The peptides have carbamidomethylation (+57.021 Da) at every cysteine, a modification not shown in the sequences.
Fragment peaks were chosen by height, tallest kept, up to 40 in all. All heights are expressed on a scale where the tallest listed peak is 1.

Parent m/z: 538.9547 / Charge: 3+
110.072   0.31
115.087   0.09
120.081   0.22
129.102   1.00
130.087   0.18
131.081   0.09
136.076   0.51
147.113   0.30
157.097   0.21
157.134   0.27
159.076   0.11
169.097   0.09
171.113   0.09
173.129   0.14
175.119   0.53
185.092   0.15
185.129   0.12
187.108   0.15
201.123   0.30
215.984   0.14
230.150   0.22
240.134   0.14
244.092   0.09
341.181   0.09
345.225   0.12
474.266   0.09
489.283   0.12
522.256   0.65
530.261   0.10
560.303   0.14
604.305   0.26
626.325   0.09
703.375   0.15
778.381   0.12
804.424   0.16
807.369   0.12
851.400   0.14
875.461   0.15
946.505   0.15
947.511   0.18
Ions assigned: [(175.119, "y(1) +R"), (489.283, "y(4) +DAK"), (604.305, "y(5) +D"), (703.375, "y(6) +V"), (804.424, "y(7) +T"), (875.461, "y(8) +A"), (946.505, "y(9) +A"), (185.129, "b(2) +AL"), (157.134, "a(2)")]
Ranking:
1. ALPSAGTAAATVDDAKR - 99%
Modifications: none
Theoretical neutral mass: 1613.8373 Da
Share of listed intensity explained: 23%
From protein: Fe-S cluster assembly factor HCF101, chloroplastic (LOC100827268, A0A0Q3R8I6)
Taxon: Brachypodium distachyon
Peptide ends: one end was not made by the enzyme
Order taken from the database: A1-L2, P3-A8, D14-K16

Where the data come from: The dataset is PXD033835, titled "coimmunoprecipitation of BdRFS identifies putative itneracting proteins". The sample material stems from Brachypodium distachyon. Sample details: material: leaf; health: healthy; extract: co-immunoprecipitation eluate, in-gel trypsin digest. The protease used was trypsin. Fragmentation: HCD; instrument: Q Exactive HF.